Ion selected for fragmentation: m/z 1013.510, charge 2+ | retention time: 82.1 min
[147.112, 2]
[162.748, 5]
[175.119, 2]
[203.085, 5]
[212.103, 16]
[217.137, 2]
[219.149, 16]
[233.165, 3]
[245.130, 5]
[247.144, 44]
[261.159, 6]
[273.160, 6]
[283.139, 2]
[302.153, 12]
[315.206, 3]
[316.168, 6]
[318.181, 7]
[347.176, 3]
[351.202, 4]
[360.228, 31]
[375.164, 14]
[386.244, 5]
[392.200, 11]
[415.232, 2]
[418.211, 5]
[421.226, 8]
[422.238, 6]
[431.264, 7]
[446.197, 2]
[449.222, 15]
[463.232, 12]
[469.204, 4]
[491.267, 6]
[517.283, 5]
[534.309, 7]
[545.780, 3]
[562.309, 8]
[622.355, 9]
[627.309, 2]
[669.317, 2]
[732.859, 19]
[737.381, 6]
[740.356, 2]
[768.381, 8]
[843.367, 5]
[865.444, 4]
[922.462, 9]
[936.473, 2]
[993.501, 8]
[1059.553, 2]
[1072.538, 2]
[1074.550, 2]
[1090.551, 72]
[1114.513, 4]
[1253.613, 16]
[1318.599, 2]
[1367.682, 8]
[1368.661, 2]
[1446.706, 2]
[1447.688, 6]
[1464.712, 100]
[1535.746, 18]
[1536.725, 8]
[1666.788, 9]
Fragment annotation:
y1	147.112
int MA	203.085
int PN	212.103
int IM-28	217.137
a2	219.149
int FI-28	233.165
int IM	245.130
b2	247.144
int FI	261.159
int APN	283.139
int IMA	316.168
y3	351.202
b3	360.228
int PNY	375.164
int FIM	392.200
y4	422.238
int PAGQD	469.204
b4	491.267
a5	534.309
y11(2+)	545.780
b5	562.309
y6	622.355
y12(2+)	627.309
y14(2+)	732.859
y7	737.381
y15(2+)	768.381
y8	865.444
y9	922.462
b8	936.473
y10	993.501
y11-18	1072.538
y11	1090.551
y12	1253.613
y14-18	1446.706
y14-17	1447.688
y14	1464.712
y15	1535.746
y16	1666.788
Sequences that fit:
  VFIMAPNYPAGQDSLAGFK [high, 99%]
Calculated monoisotopic mass: 2025.0030 Da | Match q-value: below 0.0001 | Species: Paracoccus denitrificans | Order not fixed by the main ion series: V1-F2, P6-N7, S14-L15, G17-F18

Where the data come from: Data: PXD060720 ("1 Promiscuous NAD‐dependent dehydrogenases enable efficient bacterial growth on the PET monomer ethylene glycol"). In terms of species, the sample is from Paracoccus denitrificans SD1. The study asks which enzymes let Paracoccus denitrificans grow on the PET monomer ethylene glycol. Label-free whole-cell proteomics compared cells grown on ethylene glycol with cells grown on glyoxylate, and also profiled laboratory-evolved strains grown on ethylene glycol. Recorded for this sample: material: cells. The peptides come from proteins digested with trypsin. Measured on Orbitrap Exploris 480 (HCD).